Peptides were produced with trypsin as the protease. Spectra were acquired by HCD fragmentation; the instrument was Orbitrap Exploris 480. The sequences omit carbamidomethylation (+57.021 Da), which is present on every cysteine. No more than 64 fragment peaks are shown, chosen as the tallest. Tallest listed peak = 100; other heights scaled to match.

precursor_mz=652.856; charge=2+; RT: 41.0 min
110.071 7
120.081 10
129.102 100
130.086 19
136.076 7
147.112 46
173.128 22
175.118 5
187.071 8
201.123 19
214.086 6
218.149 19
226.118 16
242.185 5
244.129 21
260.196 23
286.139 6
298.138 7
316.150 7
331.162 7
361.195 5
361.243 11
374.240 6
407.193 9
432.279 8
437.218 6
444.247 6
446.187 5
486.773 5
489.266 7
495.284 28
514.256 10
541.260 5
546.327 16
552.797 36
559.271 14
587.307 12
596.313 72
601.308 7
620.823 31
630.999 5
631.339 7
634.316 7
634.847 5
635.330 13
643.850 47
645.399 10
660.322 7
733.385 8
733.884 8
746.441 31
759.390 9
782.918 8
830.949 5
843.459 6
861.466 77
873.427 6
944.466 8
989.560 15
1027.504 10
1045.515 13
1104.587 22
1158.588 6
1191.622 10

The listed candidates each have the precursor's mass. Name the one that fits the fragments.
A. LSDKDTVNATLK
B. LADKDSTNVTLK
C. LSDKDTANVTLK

Candidate A: LSDKDTVNATLK. b and y ions with a match: 24 for A, 8 for B and 20 for C.

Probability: 99%
Labelled peaks:
m/z 129.102: y1-H2O
m/z 130.086: y1-NH3
m/z 147.112: y1
m/z 173.128: a2
m/z 201.123: b2
m/z 242.185: y2-H2O
m/z 244.129: int. DK
m/z 260.196: y2
m/z 298.138: b3-H2O
m/z 316.150: b3
m/z 331.162: int. SDK
m/z 361.243: y3
m/z 432.279: y4
m/z 437.218: b8^2
m/z 444.247: b4
m/z 446.187: int. SDKD
m/z 486.773: y9-NH3^2
m/z 495.284: y9^2
m/z 514.256: b10-H2O^2
m/z 541.260: b5-H2O
m/z 546.327: y5
m/z 552.797: y10^2
m/z 559.271: b5
m/z 587.307: y11-H2O^2
m/z 596.313: y11^2
m/z 643.850: precursor-H2O^2
m/z 660.322: b6
m/z 746.441: y7
m/z 759.390: b7
m/z 843.459: y8-H2O
m/z 861.466: y8
m/z 873.427: b8
m/z 944.466: b9
m/z 989.560: y9
m/z 1027.504: b10-H2O
m/z 1045.515: b10
m/z 1104.587: y10
m/z 1158.588: b11
m/z 1191.622: y11